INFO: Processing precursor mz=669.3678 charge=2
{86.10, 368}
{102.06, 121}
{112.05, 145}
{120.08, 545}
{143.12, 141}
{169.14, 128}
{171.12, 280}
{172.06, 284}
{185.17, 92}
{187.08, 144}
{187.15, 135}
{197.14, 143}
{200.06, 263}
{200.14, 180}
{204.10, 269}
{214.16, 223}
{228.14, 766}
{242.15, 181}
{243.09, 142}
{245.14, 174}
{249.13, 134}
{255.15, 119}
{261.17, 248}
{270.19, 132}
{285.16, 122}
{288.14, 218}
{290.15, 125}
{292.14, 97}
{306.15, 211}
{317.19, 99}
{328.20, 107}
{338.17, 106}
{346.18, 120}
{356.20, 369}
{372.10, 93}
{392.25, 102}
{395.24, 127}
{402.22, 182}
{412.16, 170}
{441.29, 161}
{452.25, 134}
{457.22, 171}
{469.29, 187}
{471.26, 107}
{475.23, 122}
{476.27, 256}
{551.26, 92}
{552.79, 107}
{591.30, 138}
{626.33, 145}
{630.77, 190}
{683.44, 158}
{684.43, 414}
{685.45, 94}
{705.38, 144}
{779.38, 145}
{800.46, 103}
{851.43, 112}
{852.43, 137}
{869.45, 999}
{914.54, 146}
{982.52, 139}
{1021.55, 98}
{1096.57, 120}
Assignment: GAINLPFTEFTK
Posterior probability: 90%
Modifications: none | Theoretical neutral mass: 1336.7027 Da | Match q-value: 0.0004 | Residues whose order the peaks leave open: G1-I3, P6-E9, F10-K12
What each peak is:
| m/z | ion |
|---|---|
| 86.10 | Imm-L/I |
| 102.06 | Imm-E |
| 120.08 | Imm-F |
| 214.16 | a3+ |
| 242.15 | b3+ |
| 328.20 | a4+ |
| 346.18 | int(PFT) |
| 356.20 | b4+ |
| 395.24 | y3+ |
| 441.29 | a5+ |
| 452.25 | b5-NH3+ |
| 469.29 | b5+ |
| 475.23 | int(PFTE) |
| 851.43 | y7-H2O+ |
| 852.43 | y7-NH3+ |
| 869.45 | y7+ |
| 982.52 | y8+ |
| 1096.57 | y9+ |

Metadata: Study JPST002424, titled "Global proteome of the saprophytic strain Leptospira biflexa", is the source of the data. Conditions of this sample: organism: Leptospira biflexa; strain: serovar Patoc strain Patoc 1 (Paris); fraction: gel section 9. Digestion of the proteins employed trypsin. The mass spectrometer was Q Exactive.